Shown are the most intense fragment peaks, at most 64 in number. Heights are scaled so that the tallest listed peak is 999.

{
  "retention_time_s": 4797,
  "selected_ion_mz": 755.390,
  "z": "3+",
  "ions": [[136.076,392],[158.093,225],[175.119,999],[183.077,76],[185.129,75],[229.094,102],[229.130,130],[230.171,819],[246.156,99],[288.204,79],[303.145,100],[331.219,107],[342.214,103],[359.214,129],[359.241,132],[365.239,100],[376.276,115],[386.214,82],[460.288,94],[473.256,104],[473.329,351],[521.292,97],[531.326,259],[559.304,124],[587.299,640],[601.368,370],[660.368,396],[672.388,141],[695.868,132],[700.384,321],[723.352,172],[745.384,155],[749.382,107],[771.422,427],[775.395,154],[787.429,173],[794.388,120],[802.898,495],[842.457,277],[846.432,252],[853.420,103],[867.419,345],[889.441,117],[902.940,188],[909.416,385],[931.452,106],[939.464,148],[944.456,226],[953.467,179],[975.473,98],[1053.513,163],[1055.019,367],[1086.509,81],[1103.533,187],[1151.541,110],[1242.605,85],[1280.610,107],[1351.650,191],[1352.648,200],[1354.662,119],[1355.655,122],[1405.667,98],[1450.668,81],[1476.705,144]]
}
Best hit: [TMT6plex]-ENNLAAYRQEADEATLAR
How sure: 0.99
Modified residues: a TMT 6/10/11-plex tag on the N-terminus; Calculated monoisotopic mass: 2263.1396 Da; Intensity explained: 68%; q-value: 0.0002; Neutral mass: 2263.148 Da; Specificity: one end was not made by the enzyme
What each peak is:
136.076 imm(Y)
158.093 y1-NH3
175.119 y1
185.129 int. LA
229.094 int. NN
229.130 y2-NH3
230.171 whole tag
246.156 y2
331.219 a1
342.214 y3-NH3
359.214 b1
359.241 y3
460.288 y4
473.256 b2
531.326 y5
559.304 a3
587.299 b3
660.368 y6
672.388 a4
700.384 b4
745.384 b11^2
749.382 parent-H2O^3
771.422 b5
775.395 y7
794.388 b12-NH3^2
802.898 b12^2
842.457 b6
846.432 y8
867.419 b13^2
902.940 b14^2
944.456 b15-H2O^2
953.467 b15^2
975.473 y9
1086.509 y10-NH3
1103.533 y10
1242.605 y11-NH3
1405.667 y12-NH3
1476.705 y13-NH3

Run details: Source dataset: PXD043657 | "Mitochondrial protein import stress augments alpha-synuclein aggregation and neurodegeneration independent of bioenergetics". Source species: Mus musculus. Recorded for this sample: material: spinal cord, Triton X-100 insoluble fraction; extract: 0.5% Triton X-100 insoluble fraction. Proteins were subjected to digestion with trypsin. Recorded on Orbitrap Fusion Lumos.